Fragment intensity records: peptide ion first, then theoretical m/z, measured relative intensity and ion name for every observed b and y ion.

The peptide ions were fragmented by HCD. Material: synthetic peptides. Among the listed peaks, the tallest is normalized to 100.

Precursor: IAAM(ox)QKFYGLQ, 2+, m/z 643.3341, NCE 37
1101.540[2] [y(9)] 1030.503[2] [y(8)] 1026.508[6] [b(9)] 883.467[3] [y(7)] 806.423[4] [b(7)] 755.409[7] [y(6)] 659.354[2] [b(6)] 627.314[2] [y(5)] 551.273[4] [y(9)++] 531.260[4] [b(5)]
480.245[3] [y(4)] 403.201[5] [b(4)] 317.182[3] [y(3)] 260.160[13] [y(2)] 256.166[12] [b(3)] 185.128[33] [b(2)] 147.076[100] [y(1)]

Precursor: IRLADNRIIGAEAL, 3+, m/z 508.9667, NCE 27
697.399[81] [b(13)++] 661.881[100] [b(12)++] 597.359[20] [b(11)++] 569.341[6] [b(5)] 561.841[5] [b(10)++] 533.330[5] [b(9)++] 476.788[1] [b(8)++] 203.139[13] [y(2)] 132.102[28] [y(1)]

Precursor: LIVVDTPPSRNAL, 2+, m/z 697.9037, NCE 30
1168.632[28] [y(11)] 1069.564[45] [y(10)] 970.495[63] [y(9)] 855.468[52] [y(8)] 754.421[100] [y(7)] 657.368[12] [y(6)] 641.387[7] [b(6)] 540.339[6] [b(5)] 425.312[10] [b(4)] 377.714[10] [y(7)++]
326.244[48] [b(3)] 317.182[4] [y(3)] 227.175[92] [b(2)]

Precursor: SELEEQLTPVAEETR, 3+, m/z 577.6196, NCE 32
930.441[3] [b(8)] 902.458[11] [y(8)] 829.394[10] [b(7)] 801.410[100] [y(7)] 716.310[18] [b(6)] 704.357[17] [y(6)] 605.289[51] [y(5)] 588.251[9] [b(5)] 534.252[12] [y(4)] 459.209[7] [b(4)]
451.733[5] [y(8)++] 405.209[7] [y(3)] 401.209[33] [y(7)++] 330.166[8] [b(3)] 276.167[2] [y(2)] 217.082[39] [b(2)] 175.119[6] [y(1)]

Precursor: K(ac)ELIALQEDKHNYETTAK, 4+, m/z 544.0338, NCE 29
963.453[26] [y(8)] 880.944[16] [y(15)++] 826.394[21] [y(7)] 824.402[50] [y(14)++] 788.884[30] [y(13)++] 732.342[76] [y(12)++] 731.388[10] [b(12)++] 712.351[17] [y(6)] 710.445[17] [b(6)] 674.367[4] [b(11)++]
668.312[84] [y(11)++] 625.327[18] [y(16)+++] 603.791[25] [y(10)++] 597.361[100] [b(5)] 587.632[17] [y(15)+++] 549.937[10] [y(14)+++] 549.288[27] [y(5)] 546.278[26] [y(9)++] 526.324[63] [b(4)] 526.258[11] [y(13)+++]
488.564[9] [y(12)+++] 487.928[11] [b(12)+++] 484.277[31] [b(8)++] 482.230[21] [y(8)++] 420.245[22] [y(4)] 413.239[59] [b(3)] 402.863[2] [y(10)+++] 355.726[4] [b(6)++] 319.198[9] [y(3)] 300.155[50] [b(2)]
218.150[13] [y(2)] 147.113[27] [y(1)]

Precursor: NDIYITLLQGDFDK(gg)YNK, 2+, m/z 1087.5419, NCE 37
1668.859[3] [y(13)] 1555.775[7] [y(12)] 1454.727[5] [y(11)] 1341.643[13] [y(10)] 1228.559[3] [y(9)] 1100.501[19] [y(8)] 1043.479[3] [y(7)] 928.452[14] [y(6)] 781.384[8] [y(5)] 720.356[3] [b(6)]
666.357[17] [y(4)] 506.225[19] [b(4)] 424.219[8] [y(3)] 343.161[100] [b(3)] 261.156[9] [y(2)] 230.077[55] [b(2)] 147.113[3] [y(1)]

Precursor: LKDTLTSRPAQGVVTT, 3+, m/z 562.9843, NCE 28
1367.764[3] [b(13)] 1268.696[2] [b(12)] 1211.674[2] [b(11)] 915.526[4] [b(8)] 784.444[19] [b(15)++] 733.920[68] [b(14)++] 684.386[100] [b(13)++] 675.367[7] [y(7)] 672.393[2] [b(6)] 634.852[48] [b(12)++]
606.341[9] [b(11)++] 571.345[4] [b(5)] 542.311[3] [b(10)++] 458.261[6] [b(4)] 357.213[7] [b(3)] 320.182[2] [y(3)] 242.186[12] [b(2)] 221.113[48] [y(2)] 120.066[32] [y(1)]